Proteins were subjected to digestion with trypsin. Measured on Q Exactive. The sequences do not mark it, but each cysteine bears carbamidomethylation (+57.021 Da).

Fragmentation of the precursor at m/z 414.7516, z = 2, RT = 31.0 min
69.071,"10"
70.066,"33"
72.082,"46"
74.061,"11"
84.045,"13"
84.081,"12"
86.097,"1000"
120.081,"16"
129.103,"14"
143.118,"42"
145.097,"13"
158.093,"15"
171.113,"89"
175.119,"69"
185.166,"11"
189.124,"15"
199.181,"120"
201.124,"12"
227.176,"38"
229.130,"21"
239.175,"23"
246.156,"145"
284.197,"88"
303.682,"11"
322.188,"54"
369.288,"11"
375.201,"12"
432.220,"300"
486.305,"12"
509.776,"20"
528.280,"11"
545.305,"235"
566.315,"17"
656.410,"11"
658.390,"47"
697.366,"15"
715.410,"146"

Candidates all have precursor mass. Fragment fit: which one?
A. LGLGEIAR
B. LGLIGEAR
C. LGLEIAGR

Selected: B, LGLIGEAR. The counts of b and y ions that match are 7 for A, 9 for B and 6 for C.

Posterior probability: 99%
Identified fragments: L/I immonium (86.097), y4 (432.220), y5 (545.305), y7 (715.410), y2 (246.156), int LI-CO (199.181), b2 (171.113), b3 (284.197), y1 (175.119), y6 (658.390), a2 (143.118), int LI (227.176), y2-NH3 (229.130), y1-NH3 (158.093), E-H2O immonium (84.045), y3 (375.201), y5-NH3 (528.280)